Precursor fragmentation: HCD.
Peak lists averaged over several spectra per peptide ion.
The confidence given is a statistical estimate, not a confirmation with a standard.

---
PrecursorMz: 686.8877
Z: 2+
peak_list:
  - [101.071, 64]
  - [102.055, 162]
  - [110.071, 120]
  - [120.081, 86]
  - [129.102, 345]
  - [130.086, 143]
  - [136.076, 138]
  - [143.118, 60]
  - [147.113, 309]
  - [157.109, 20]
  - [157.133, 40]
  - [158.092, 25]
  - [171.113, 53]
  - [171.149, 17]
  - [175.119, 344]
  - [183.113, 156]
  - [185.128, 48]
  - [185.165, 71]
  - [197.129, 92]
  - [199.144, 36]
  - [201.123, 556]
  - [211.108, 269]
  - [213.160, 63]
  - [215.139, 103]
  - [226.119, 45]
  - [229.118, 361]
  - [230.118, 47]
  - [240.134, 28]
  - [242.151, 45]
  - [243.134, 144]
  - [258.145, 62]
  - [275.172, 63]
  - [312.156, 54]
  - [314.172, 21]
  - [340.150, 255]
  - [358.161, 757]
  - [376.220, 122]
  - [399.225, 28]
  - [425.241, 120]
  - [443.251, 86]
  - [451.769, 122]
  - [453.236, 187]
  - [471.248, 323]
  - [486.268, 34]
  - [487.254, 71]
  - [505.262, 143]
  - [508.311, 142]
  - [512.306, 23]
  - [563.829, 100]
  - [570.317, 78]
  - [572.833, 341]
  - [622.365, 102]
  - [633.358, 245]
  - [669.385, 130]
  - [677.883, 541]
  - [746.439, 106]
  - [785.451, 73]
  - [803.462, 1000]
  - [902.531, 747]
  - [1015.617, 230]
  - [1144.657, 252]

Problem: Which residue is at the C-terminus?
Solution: The residue is lysine (K).

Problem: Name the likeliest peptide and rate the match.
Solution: EVEIVGIKETQK 0.99

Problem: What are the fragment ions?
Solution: 101.071 -> imm. Q, 102.055 -> a1, 129.102 -> y1-H2O, 130.086 -> y1-NH3, 143.118 -> GI-CO internal, 147.113 -> y1, 171.113 -> GI internal, 185.165 -> IV-CO internal, 201.123 -> a2, 211.108 -> b2-H2O, 213.160 -> IV internal, 215.139 -> EI-CO internal, 229.118 -> b2, 230.118 -> TQ internal, 243.134 -> EI internal, 258.145 -> y2-NH3, 275.172 -> y2, 340.150 -> b3-H2O, 358.161 -> b3, 376.220 -> y3, 399.225 -> EIVG internal, 443.251 -> y8-NH3 2+, 451.769 -> y8 2+, 453.236 -> b4-H2O, 471.248 -> b4, 487.254 -> y4-H2O, 505.262 -> y4, 508.311 -> y9 2+, 563.829 -> y10-H2O 2+, 570.317 -> b5, 572.833 -> y10 2+, 622.365 -> y11 2+, 633.358 -> y5, 677.883 -> prec-H2O 2+, 746.439 -> y6, 785.451 -> y7-H2O, 803.462 -> y7, 902.531 -> y8, 1015.617 -> y9, 1144.657 -> y10

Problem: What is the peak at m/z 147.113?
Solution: It is y1 at m/z 147.113: the last residue (K), charge 1+.

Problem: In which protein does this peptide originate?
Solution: Elongation factor Tu 2 (tufB, P0CE48), residues 242 to 253; number of other genes with the same peptide: 1.

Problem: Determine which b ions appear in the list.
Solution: b2, b3, b4 and b5.